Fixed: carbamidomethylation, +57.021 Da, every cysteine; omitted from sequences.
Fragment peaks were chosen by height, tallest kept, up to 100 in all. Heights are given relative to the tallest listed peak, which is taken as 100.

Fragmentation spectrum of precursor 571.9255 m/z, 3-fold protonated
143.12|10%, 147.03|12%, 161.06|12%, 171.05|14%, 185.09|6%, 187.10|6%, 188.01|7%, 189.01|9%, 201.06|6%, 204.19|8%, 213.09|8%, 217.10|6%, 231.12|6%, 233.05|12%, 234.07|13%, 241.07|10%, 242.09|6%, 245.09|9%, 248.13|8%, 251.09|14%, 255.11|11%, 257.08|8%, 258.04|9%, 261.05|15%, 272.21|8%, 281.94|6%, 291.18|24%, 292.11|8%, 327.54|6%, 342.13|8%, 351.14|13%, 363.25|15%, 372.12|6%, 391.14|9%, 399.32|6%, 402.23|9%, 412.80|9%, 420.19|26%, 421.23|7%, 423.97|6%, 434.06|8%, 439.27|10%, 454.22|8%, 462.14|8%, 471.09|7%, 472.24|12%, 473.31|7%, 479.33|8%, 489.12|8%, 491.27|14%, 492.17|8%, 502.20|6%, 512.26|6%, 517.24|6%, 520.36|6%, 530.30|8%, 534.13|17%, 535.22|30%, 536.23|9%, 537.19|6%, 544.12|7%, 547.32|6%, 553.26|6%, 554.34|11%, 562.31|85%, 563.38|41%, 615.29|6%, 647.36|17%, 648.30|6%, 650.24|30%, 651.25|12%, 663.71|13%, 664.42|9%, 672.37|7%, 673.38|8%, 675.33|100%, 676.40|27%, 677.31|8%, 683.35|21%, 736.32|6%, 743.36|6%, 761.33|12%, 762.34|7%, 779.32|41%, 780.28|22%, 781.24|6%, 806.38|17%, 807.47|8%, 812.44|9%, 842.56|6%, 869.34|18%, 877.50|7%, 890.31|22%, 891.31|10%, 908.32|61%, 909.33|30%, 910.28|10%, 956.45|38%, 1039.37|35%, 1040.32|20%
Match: KGAYAAIMEEDDEGSK (prob. 99%)
Mods: none
Monoisotopic mass: 1712.7563 Da
Precursor mass error: -1.0 ppm
From protein: Chromodomain-helicase-DNA-binding protein 8 (CHD8, Q9HCK8)
Protein positions: 1309-1324
Organism: Homo sapiens
Measured neutral mass: 1712.755 Da
Assigned peaks: {"y1": 147.03, "y2": 234.07, "y3": 291.18, "y5": 535.22, "y6": 650.24, "y7": 779.32, "y8": 908.32, "y9": 1039.37, "y9++": 520.36, "b3": 257.08, "b5": 491.27, "b6": 562.31, "b7": 675.33, "b8": 806.38, "y2-NH3": 217.10, "y5-H2O": 517.24, "b4-H2O or y4-H2O": 402.23, "y4 or b4": 420.19, "y5 isotope": 536.23, "b6 isotope": 563.38, "y6 isotope": 651.25, "b7 isotope": 676.40, "y7 isotope": 780.28, "b8 isotope": 807.47, "y8 isotope": 909.33, "y9 isotope": 1040.32}

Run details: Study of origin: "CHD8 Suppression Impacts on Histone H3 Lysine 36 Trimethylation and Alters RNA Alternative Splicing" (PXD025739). The origin of the sample is Homo sapiens. Experimental condition: strain: iPSC-derived neural progenitor line GM8330-8; material: nuclear fraction; treatment: CHD8 immunoprecipitation (antibody NB100-60417, N-terminal); extract: co-immunoprecipitate, in-gel trypsin digest. Peptides were generated by digestion with trypsin. Tandem mass spectra were obtained on Orbitrap Fusion by means of HCD fragmentation. Fragment m/z values are accurate only to about 0.5.